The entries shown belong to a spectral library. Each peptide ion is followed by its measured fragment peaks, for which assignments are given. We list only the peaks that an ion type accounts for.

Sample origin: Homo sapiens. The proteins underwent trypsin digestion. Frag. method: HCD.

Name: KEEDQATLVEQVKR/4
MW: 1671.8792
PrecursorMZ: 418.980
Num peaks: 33
101.072 216 immonium Q
102.055 210 immonium E
158.093 88 y1-NH3
175.119 652 y1
185.165 293 internal LV-CO
187.144 796 internal TL-CO
197.129 93 internal TL-H2O
213.160 81 internal LV
215.140 259 internal TL
228.134 41 internal QV
240.134 168 b2-H2O
257.161 71 y4-NH3++
258.147 64 b2
303.213 221 y2
321.190 269 y5-H2O++
330.196 135 y5++
357.176 73 internal VEQ
369.180 42 b3-H2O
379.730 348 y6++
387.188 117 b3
402.283 226 y3
436.270 149 y7++
502.215 336 b4
513.313 105 y4-NH3
530.342 454 y4
613.247 110 b5-NH3
630.274 111 b5
641.369 100 y5-H2O
642.364 90 y5-NH3
659.384 999 y5
701.308 65 b6
758.453 780 y6
871.535 71 y7
Estimated probability: 90%

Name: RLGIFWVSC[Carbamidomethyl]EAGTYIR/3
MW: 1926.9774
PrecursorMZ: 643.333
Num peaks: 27
102.055 157 immonium E
112.087 51 immonium R-NH3
120.081 999 immonium F
133.043 151 immonium C(cam)
136.076 677 immonium Y
159.091 627 immonium W
175.119 671 y1
248.069 108 internal SC[Carbamidomethyl]
271.176 127 y2-NH3
288.203 101 y2
412.303 139 a4
440.297 207 b4
451.265 119 y3
552.312 122 y4
559.372 284 a5
587.366 644 b5
609.335 562 y5
680.372 680 y6
745.450 487 a6
773.446 796 b6
791.403 122 y7-H2O
809.415 421 y7
844.519 309 a7
872.508 132 b7
941.531 105 b8-H2O
969.443 294 y8
1056.476 465 y9
Estimated probability: 99%